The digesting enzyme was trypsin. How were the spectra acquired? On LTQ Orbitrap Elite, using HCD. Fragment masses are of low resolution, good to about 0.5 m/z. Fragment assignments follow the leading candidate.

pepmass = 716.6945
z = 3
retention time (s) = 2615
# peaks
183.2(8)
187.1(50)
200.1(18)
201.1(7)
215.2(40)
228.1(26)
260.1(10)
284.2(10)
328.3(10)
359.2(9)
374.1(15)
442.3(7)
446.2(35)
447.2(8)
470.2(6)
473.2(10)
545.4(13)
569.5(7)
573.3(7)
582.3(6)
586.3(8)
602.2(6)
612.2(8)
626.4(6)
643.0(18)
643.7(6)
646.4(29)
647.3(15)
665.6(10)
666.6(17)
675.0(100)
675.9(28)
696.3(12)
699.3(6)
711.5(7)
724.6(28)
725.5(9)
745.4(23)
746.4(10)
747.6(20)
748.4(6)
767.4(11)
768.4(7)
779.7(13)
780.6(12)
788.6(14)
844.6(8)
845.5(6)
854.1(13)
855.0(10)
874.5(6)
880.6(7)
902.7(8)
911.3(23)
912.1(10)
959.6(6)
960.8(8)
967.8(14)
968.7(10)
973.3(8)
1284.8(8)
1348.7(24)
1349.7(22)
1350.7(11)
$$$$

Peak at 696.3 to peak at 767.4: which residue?
Observed difference: 71.1. Matching residue: alanine (A). Residue mass: 71.0.

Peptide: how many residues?
Peptide length = 20 residues.

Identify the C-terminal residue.
Lysine, i.e. K.

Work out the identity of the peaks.
284.2 (y2) | 696.3 (y6) | 767.4 (y7) | 1348.7 (y13) | 675.0 (y13^2+) | 724.6 (y14^2+) | 788.6 (y15^2+) | 854.1 (y16^2+) | 911.3 (y17^2+) | 967.8 (y18^2+) | 215.2 (b2) | 328.3 (b3) | 442.3 (b4) | 573.3 (b5) | 187.1 (a2) | 545.4 (a5) | 1349.7 (y13 isotope)

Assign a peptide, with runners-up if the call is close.
TLLNMQVPAGNELAGM(+15.99)AHHK (0.99)

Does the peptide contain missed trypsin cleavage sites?
There are none.

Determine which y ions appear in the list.
y2, y6, y7, y13, y14, y15, y16, y17 and y18.